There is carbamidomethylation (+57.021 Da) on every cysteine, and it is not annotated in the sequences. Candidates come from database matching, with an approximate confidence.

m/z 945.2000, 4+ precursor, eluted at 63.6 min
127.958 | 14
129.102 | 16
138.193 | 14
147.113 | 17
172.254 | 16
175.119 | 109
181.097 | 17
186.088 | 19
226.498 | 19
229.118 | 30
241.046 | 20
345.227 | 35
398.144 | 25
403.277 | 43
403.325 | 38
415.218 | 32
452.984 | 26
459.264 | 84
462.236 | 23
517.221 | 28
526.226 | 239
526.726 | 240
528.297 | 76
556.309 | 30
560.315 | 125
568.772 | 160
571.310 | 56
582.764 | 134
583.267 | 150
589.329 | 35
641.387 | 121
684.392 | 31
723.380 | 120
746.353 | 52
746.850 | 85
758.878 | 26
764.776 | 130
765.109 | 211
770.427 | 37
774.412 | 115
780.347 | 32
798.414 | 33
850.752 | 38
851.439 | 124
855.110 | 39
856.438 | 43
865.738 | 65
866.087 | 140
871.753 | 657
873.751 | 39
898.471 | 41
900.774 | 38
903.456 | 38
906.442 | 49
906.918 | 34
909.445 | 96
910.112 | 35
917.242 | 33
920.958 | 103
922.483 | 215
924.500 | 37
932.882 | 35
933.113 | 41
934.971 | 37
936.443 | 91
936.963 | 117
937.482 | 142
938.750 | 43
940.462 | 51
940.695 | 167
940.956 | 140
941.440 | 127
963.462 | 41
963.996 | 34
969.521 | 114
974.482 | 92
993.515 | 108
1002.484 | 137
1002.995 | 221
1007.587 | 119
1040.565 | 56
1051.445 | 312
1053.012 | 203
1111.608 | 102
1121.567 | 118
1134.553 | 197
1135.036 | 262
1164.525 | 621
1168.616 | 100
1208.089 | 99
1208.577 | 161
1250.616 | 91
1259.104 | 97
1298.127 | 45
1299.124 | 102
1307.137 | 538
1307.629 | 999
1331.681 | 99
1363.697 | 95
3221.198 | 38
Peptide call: VEAHEQGQGDIPTFYTYEEGLSHLTAEGQATLER via the M+1 peak
Match confidence: 90%
Lower-ranked matches: none found
Chemical formula: C164H246N44O59 | Theoretical neutral mass: 3775.7602 Da | Matched intensity: 53% | Protein match: Methylosome subunit pICln (CLNS1A, P54105) | Position in protein: 154-187 | Species: Homo sapiens | Observed mass: 3776.771 Da (M+1 peak) | Order not shown by the fragments: V1-E2, A3-D10, P12-T13, E19-T25, G28-Q29, A30-E33
Peak assignments: y23^2+ M+1 1307.629 | y23^3+ 871.753 | b11 1164.525 | y23^2+ 1307.137 | b10 1051.445 | b10^2+ M+1 526.726 | b10^2+ 526.226 | y19^2+ 1053.012 | y20^2+ 1134.553 | precursor-NH3^4+ 940.695 | b11^2+ M+1 583.267 | y18^2+ 1002.484 | b11^2+ 582.764 | y7 774.412 | y1 175.119 | y17^2+ 920.958 | y21^2+ 1208.089 | y24^3+ 909.445 | y9 974.482 | b14-NH3^2+ 746.850 | internal IPTF 459.264 | y5-H2O 571.310 | b14-H2O^2+ 746.353 | precursor-H2O^4+ 940.462 | y23-H2O^2+ 1298.127 | y16^2+ 856.438 | y8 903.456 | y5 589.329 | internal LTAE 415.218 | b2 229.118 | b10-H2O^2+ 517.221

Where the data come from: Organism: Homo sapiens. MS/MS fragmentation: HCD.